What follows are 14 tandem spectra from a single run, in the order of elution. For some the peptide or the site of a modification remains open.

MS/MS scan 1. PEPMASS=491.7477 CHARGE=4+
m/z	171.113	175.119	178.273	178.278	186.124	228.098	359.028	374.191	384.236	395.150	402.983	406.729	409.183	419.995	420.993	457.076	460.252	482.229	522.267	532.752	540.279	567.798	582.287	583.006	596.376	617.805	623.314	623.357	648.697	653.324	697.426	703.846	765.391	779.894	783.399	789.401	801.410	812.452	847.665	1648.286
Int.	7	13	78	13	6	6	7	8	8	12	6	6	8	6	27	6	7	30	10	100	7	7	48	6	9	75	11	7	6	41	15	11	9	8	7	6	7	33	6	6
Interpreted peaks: 175.119 y1 +R, 374.191 y6++, 482.229 y8++ +TD, 532.752 y9++ +T, 582.287 y10++ +V, 617.805 y11++ +A, 653.324 y12++ +A, 703.846 y13++ +T, 801.410 b10, 779.894 y15-H2O++, 540.279 b7-H2O, 783.399 b10-H2O, 171.113 int. GL
Candidate peptides:
- GSSGVGLTAAVTTDRETGER (fairly high)
Mass error: +0.5 ppm
Bond coverage: 8 of 19
Taxon: Saccharomyces cerevisiae

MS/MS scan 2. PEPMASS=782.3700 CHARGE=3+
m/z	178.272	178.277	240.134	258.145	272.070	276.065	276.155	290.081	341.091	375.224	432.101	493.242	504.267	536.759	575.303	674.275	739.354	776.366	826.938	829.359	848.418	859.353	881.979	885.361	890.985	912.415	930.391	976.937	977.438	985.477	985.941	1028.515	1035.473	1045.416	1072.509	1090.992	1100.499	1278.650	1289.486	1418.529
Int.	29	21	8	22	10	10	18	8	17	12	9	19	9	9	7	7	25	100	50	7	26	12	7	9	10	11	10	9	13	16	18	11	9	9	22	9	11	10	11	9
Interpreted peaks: 276.155 y2 +EK, 375.224 y3 +V, 504.267 y4 +E, 575.303 y5 +A, 848.418 y7 +C(cam)I, 985.477 y8 +H, 493.242 y8++, 1072.509 y9 +S, 536.759 y9++, 826.938 y14++, 890.985 y15++ +K, 1028.515 y17++ +C(cam)D, 739.354 y18+++ +C(cam), 290.081 b2 +EC(cam), 829.359 b13++, 985.941 b16++ +IAE, 1035.473 b17++ +V, 258.145 y2-H2O, 881.979 y15-H2O++, 272.070 b2-H2O, 432.101 b3-H2O, 885.361 b7-H2O, 912.415 b15-H2O++, 976.937 b16-H2O++, 1090.992 b18-H2O++, 776.366 precursor-H2O+++, 276.065 int. C(cam)D, 977.438 b16-H2O++ M+1
Candidate peptides:
- EC(cam)C(cam)DKPLLEKSHC(cam)IAEVEK (high)
Mass error: +0.9 ppm
Bond coverage: 12 of 18
Taxon: Bos taurus

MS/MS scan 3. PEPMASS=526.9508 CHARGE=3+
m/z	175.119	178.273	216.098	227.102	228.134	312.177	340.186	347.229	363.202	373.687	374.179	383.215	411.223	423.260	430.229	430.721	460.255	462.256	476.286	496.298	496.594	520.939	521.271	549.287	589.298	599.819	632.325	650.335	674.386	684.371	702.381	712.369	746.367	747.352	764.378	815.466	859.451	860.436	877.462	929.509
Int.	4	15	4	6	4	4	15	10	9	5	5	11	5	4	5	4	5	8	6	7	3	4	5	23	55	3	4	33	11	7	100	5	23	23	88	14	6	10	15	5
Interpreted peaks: 347.229 y3 +SLK, 462.256 y4 +D, 549.287 y5 +S, 650.335 y6 +T, 764.378 y7 +N, 877.462 y8 +L, 363.202 b3 +KYA, 460.255 b4 +P, 589.298 b5 +E, 702.381 b6 +L, 815.466 b7 +L, 929.509 b8 +N, 632.325 y6-H2O, 746.367 y7-H2O, 747.352 y7-NH3, 373.687 y7-H2O++, 374.179 y7-NH3++, 859.451 y8-H2O, 860.436 y8-NH3, 430.229 y8-H2O++, 430.721 y8-NH3++, 599.819 y11-H2O++, 684.371 b6-H2O, 674.386 a6, 521.271 precursor-NH3+++, 216.098 int. NT, 227.102 int. PE, 228.134 int. LN, 340.186 int. PEL, 411.223 int. APEL
Candidate peptides:
- KYAPELLNTSDSLK (high)
Mass error: +0.3 ppm
Bond coverage: 9 of 13
Taxon: Saccharomyces cerevisiae

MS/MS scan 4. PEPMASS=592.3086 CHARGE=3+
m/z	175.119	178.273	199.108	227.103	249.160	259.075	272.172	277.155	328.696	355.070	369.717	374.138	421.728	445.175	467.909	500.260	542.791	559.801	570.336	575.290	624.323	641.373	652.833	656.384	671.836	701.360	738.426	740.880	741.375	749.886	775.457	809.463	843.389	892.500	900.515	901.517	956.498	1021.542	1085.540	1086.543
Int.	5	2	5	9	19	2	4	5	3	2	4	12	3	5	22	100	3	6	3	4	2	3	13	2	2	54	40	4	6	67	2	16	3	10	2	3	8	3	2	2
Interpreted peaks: 175.119 y1 +R, 656.384 y5, 328.696 y5++, 421.728 y7++ +GE, 542.791 y9++ +LE, 624.323 y10++ +Y, 652.833 y11++ +G, 701.360 y12++ +P, 467.909 y12+++, 749.886 y13++ +P, 500.260 y13+++, 277.155 b2 +YL, 740.880 y13-H2O++, 741.375 y13-NH3++, 249.160 a2, 199.108 int. EP-CO, 227.103 int. EP
Candidate peptides:
- YLPPGYLEGEPVRER (high)
Mass error: -0.6 ppm
Bond coverage: 8 of 14
Taxon: Saccharomyces cerevisiae

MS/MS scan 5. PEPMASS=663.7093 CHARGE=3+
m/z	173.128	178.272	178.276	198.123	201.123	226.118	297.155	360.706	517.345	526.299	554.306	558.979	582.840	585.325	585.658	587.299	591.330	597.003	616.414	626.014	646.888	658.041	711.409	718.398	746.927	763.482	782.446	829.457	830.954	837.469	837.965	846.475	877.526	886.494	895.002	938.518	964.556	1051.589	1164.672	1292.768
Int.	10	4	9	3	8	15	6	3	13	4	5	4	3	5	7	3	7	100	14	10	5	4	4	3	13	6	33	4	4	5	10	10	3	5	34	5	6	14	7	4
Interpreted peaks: 517.345 y4, 616.414 y5 +V, 763.482 y6 +F, 877.526 y7 +N, 964.556 y8 +S, 1051.589 y9 +S, 526.299 y9++, 1164.672 y10 +L, 582.840 y10++, 1292.768 y11 +K, 646.888 y11++, 711.409 y12++ +E, 746.927 y13++ +A, 782.446 y14++ +A, 846.475 y15++ +Q, 895.002 y16++ +P, 597.003 y16+++, 626.014 y17+++ +S, 201.123 b2 +LS, 837.469 y15-H2O++, 837.965 y15-NH3++, 886.494 y16-NH3++, 173.128 a2, 198.123 int. PQ-CO, 226.118 int. PQ, 297.155 int. PQA
Candidate peptides:
- LSPQAAEKLSSNFVTIRK (high)
Mass error: +0.3 ppm
Bond coverage: 14 of 17
Taxon: Saccharomyces cerevisiae

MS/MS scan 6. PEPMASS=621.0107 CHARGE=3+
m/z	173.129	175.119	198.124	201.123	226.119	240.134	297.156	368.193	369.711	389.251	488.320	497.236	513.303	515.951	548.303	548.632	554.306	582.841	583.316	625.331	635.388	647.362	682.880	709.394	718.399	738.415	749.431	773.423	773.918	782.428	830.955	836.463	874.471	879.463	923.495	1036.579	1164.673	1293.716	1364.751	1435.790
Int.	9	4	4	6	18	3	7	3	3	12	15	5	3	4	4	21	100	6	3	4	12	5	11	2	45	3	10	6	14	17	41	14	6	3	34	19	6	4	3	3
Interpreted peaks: 175.119 y1 +R, 389.251 y3 +TI, 488.320 y4 +V, 635.388 y5 +F, 749.431 y6 +N, 836.463 y7 +S, 923.495 y8 +S, 1036.579 y9 +L, 1164.673 y10 +K, 582.841 y10++, 1293.716 y11 +E, 647.362 y11++, 1364.751 y12 +A, 682.880 y12++, 1435.790 y13 +A, 718.399 y13++, 782.428 y14++ +Q, 830.955 y15++ +P, 554.306 y15+++, 874.471 y16++ +S, 583.316 y16+++, 201.123 b2 +LS, 709.394 y13-H2O++, 773.423 y14-H2O++, 773.918 y14-NH3++, 173.129 a2, 198.124 int. PQ-CO, 226.119 int. PQ, 297.156 int. PQA, 368.193 int. PQAA, 497.236 int. PQAAE, 625.331 int. PQAAEK
Candidate peptides:
- LSPQAAEKLSSNFVTIR (high)
Mass error: -0.1 ppm
Bond coverage: 15 of 16
Taxon: Saccharomyces cerevisiae

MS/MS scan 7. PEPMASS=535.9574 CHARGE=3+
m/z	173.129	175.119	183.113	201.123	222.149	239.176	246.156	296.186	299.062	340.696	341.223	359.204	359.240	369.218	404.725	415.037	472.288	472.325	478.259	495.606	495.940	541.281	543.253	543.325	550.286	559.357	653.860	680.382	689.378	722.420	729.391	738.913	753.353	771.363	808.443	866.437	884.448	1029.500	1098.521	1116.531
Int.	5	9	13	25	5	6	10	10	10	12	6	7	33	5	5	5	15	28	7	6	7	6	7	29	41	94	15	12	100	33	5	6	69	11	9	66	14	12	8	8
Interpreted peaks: 175.119 y1 +R, 246.156 y2 +A, 359.240 y3 +L, 472.325 y4 +L, 559.357 y5 +S, 722.420 y6 +Y, 653.860 y11++, 689.378 y12++ +A, 738.913 y13++ +V, 771.363 b7, 884.448 b8 +L, 753.353 b7-H2O, 866.437 b8-H2O, 1029.500 b9-H2O, 1116.531 b10-H2O, 201.123 a2
Candidate peptides:
- EVAAREDLYSLLAR (high)
Mass error: -1.2 ppm
Bond coverage: 10 of 13
Taxon: Saccharomyces cerevisiae

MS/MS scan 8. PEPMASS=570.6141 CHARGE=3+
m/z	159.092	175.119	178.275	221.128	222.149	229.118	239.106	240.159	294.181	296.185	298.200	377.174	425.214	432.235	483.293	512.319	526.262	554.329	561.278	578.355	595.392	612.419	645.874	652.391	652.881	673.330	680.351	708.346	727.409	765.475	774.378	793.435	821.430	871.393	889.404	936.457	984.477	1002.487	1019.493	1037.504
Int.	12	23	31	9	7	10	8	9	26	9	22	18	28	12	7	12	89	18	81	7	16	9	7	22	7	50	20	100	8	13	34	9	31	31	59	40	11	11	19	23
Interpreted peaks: 175.119 y1 +R, 425.214 y3 +SY, 526.262 y4 +T, 673.330 y5 +F, 774.378 y6 +T, 889.404 y7 +D, 1002.487 y8 +L, 432.235 b3 +RFQ, 561.278 b4 +E, 708.346 b5 +F, 821.430 b6 +L, 936.457 b7 +D, 1037.504 b8 +T, 871.393 y7-H2O, 984.477 y8-H2O, 1019.493 b8-H2O, 680.351 a5, 793.435 a6, 229.118 int. LD
Candidate peptides:
- RFQEFLDTFTSYR (high)
Mass error: -0.3 ppm
Bond coverage: 9 of 12
Taxon: Saccharomyces cerevisiae

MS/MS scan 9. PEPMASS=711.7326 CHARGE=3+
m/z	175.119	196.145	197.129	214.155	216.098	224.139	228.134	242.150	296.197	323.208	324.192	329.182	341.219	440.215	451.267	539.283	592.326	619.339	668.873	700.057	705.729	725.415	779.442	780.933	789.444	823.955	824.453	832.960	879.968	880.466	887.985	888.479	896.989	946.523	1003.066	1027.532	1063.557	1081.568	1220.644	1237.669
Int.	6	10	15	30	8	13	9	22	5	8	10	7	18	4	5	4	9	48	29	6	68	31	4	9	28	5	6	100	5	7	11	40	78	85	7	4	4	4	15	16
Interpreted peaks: 175.119 y1 +R, 880.466 y7, 1027.532 y8 +F, 1237.669 y10 +PI, 619.339 y10++, 668.873 y11++ +V, 725.415 y12++ +I, 789.444 y13++ +Q, 832.960 y14++ +S, 896.989 y15++ +Q, 946.523 y16++ +V, 1003.066 y17++ +L, 242.150 b2 +QL, 341.219 b3 +V, 1220.644 y10-NH3, 780.933 y13-NH3++, 823.955 y14-H2O++, 824.453 y14-NH3++, 887.985 y15-H2O++, 888.479 y15-NH3++, 224.139 b2-H2O, 323.208 b3-H2O, 324.192 b3-NH3, 451.267 b4-H2O, 539.283 b5-NH3, 779.442 b7-H2O, 214.155 a2, 705.729 precursor-H2O+++, 197.129 int. VP, 216.098 int. QS, 228.134 int. VQ, 329.182 int. SQI
Candidate peptides:
- QLVQSQIVPIFGYSELRR (high)
Mass error: +0.8 ppm
Bond coverage: 11 of 17
Taxon: Saccharomyces cerevisiae

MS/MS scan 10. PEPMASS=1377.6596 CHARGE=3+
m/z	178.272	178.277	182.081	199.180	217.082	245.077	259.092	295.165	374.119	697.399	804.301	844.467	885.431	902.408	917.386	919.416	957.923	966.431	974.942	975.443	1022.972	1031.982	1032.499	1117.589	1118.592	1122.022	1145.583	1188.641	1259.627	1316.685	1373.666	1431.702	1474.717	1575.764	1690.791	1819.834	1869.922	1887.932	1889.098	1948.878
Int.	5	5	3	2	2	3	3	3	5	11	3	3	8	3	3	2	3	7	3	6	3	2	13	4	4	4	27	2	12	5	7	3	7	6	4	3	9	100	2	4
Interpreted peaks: no ion series assigned
Candidate peptides: not identified

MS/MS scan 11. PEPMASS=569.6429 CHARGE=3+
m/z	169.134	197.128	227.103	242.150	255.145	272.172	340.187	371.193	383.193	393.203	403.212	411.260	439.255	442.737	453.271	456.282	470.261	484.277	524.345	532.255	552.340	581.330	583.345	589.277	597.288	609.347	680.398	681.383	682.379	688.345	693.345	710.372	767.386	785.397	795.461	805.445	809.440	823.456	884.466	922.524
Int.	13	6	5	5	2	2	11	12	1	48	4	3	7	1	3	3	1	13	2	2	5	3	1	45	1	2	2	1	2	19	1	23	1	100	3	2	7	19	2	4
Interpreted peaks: 272.172 y2 +PR, 403.212 y3 +M, 532.255 y4 +E, 589.277 y5 +G, 688.345 y6 +V, 785.397 y7 +P, 393.203 y7++, 884.466 y8 +V, 442.737 y8++, 242.150 b2 +LQ, 371.193 b3 +E, 484.277 b4 +I, 581.330 b5 +P, 710.372 b6 +E, 823.456 b7 +L, 922.524 b8 +V, 255.145 y2-NH3, 767.386 y7-H2O, 693.345 b6-NH3, 805.445 b7-H2O, 456.282 a4, 682.379 a6, 795.461 a7, 169.134 int. VP-CO, 197.128 int. VP, 227.103 int. PE, 340.187 int. EIP, 383.193 int. PVGE, 439.255 int. PELV, 453.271 int. IPEL
Candidate peptides:
- LQEIPELVPVGEMPR (high)
Mass error: -0.2 ppm
Bond coverage: 12 of 14
Taxon: Saccharomyces cerevisiae

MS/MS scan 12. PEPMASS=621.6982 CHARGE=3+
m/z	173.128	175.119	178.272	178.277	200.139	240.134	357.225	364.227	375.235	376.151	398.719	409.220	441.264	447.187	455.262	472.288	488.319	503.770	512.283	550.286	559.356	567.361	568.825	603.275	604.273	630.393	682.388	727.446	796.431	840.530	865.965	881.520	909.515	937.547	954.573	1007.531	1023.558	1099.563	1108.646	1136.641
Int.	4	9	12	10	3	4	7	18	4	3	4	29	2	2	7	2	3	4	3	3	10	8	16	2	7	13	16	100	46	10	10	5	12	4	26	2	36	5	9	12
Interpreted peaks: no ion series assigned
Candidate peptides: unknown

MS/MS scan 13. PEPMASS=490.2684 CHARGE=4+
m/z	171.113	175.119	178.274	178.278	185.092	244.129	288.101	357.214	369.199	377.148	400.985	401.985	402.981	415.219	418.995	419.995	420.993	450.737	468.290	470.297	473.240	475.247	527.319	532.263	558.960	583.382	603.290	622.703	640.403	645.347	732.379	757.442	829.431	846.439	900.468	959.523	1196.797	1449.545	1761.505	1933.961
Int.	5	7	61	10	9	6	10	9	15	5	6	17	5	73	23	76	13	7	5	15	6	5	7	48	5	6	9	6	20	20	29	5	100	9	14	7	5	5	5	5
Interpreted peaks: 175.119 y1 +R, 369.199 y3 +GH, 532.263 y4 +Y, 645.347 y5 +I, 732.379 y6 +S, 829.431 y7 +P, 415.219 y7++, 900.468 y8 +A, 450.737 y8++, 603.290 y11++ +SSM, 558.960 y15+++, 171.113 b2 +GI, 527.319 b5 +IDK, 640.403 b6 +I, 185.092 int. PS, 244.129 int. DK, 357.214 int. IDK, 377.148 int. SSMA, 470.297 int. IIDK
Candidate peptides:
- GIIDKIISSMAPSIYGHR (high)
Mass error: -0.5 ppm
Bond coverage: 12 of 17
Taxon: Saccharomyces cerevisiae

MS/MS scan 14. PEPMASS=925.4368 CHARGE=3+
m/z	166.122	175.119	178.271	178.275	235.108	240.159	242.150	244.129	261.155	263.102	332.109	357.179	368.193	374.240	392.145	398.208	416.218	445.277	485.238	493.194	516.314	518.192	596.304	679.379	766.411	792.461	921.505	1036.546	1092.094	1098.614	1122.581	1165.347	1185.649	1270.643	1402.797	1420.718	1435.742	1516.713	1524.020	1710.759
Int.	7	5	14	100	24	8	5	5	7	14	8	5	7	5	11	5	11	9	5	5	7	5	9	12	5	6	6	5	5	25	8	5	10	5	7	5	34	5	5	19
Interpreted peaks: 261.155 y2 +NK, 374.240 y3 +I, 445.277 y4 +A, 516.314 y5 +A, 679.379 y6 +Y, 792.461 y7 +I, 921.505 y8 +E, 1122.581 y10 +SN, 1516.713 y13 +C(cam)SF, 263.102 b2 +DF, 392.145 b3 +E, 493.194 b4 +T, 244.129 y2-NH3, 235.108 a2, 357.179 int. NEI, 368.193 int. PGNV, 596.304 int. PGNVLD
Candidate peptides:
- DFETPGNVLDVAC(cam)SFSNEIYAAINK (high)
Mass error: -0.7 ppm
Bond coverage: 12 of 24
Taxon: Saccharomyces cerevisiae

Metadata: organism=Saccharomyces cerevisiae. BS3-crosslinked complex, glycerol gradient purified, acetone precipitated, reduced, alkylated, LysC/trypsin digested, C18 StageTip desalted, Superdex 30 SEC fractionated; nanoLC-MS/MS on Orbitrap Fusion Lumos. Recorded for this sample: run type: fraction series; material: purified MCM2-7 double hexamer-Sld3/Sld7 protein complex; treatment: BS3 crosslinking; dose: 5 mM BS3; extract: tryptic peptides, size exclusion enriched crosslinked peptides; fraction: SEC fraction 9. The proteins were cleaved with trypsin. Acquisition was done on Orbitrap Fusion Lumos.